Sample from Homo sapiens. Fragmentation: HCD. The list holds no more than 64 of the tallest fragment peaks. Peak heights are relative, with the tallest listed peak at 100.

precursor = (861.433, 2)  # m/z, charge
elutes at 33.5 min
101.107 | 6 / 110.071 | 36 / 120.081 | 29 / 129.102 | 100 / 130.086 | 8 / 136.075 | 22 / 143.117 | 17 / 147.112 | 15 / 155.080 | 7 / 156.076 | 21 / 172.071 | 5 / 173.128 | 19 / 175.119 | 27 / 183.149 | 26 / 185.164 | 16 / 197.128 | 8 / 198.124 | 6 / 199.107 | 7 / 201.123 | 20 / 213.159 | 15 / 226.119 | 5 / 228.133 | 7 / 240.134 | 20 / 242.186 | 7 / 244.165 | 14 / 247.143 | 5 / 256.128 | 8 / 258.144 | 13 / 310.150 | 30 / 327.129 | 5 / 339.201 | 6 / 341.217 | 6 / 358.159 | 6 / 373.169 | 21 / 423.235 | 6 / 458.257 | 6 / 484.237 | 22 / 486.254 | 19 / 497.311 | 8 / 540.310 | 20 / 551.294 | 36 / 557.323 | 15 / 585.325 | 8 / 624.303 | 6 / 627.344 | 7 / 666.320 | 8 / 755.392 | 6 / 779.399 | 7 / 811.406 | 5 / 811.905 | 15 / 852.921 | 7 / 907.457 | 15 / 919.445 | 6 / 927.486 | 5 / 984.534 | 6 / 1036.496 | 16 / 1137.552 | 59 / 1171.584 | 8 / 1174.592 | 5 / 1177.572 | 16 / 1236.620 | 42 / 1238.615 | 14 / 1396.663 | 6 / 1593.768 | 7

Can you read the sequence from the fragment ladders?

The 2+ precursor ion, m/z 861.433, has neutral mass 1720.851 Da.

The y ladder begins at 19.018 (water plus a proton) and is read from the C-terminus:
y1 175.119: +156.101 = R
y(n) 551.294: +376.175 = a stretch of undetermined residues
y(n) 666.320: +115.026 = D
y(n) 779.399: +113.079 = L/I
y(n) 907.457: +128.058 = Q
y(n) 1036.496: +129.039 = E
y(n) 1137.552: +101.056 = T
y(n) 1236.620: +99.068 = V
y(n) 1593.768: +357.148 = a stretch of undetermined residues
Delta (MH+ - last y): 128.09 = K

b series, reading in from the N-terminus, initial value a proton (1.007):
b2 258.144: +257.137 = maybe E + K, or R + T; order not shown
b3 373.169: +115.025 = D
b4 486.254: +113.085 = L/I
b5 585.325: +99.071 = V
b(n) 1171.584: +586.259 = a stretch of undetermined residues

Across the two ladders, b 258.144 to the complement of y 1593.768: 129.05 = E

What the steps support is KEDLVTEQLD(376.175 Da)R; they leave the rest open. Mass does not tell L from I, so L stands for either.

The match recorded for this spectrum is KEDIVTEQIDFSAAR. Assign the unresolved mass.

FSAA weighs 376.175, for the gap of 376.175.
The whole peptide comes to 1720.863 Da, against 1720.851 measured.

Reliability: 90%
Ion assignments: 101.107 (a1) | 120.081 (Imm-F) | 175.119 (y1) | 240.134 (b2-H2O) | 258.144 (b2) | 358.159 (internal EDI) | 373.169 (b3) | 458.257 (a4) | 486.254 (b4) | 551.294 (y5) | 585.325 (b5) | 666.320 (y6) | 779.399 (y7) | 852.921 (prec-NH3++) | 907.457 (y8) | 1036.496 (y9) | 1137.552 (y10) | 1171.584 (b10) | 1236.620 (y11) | 1593.768 (y14)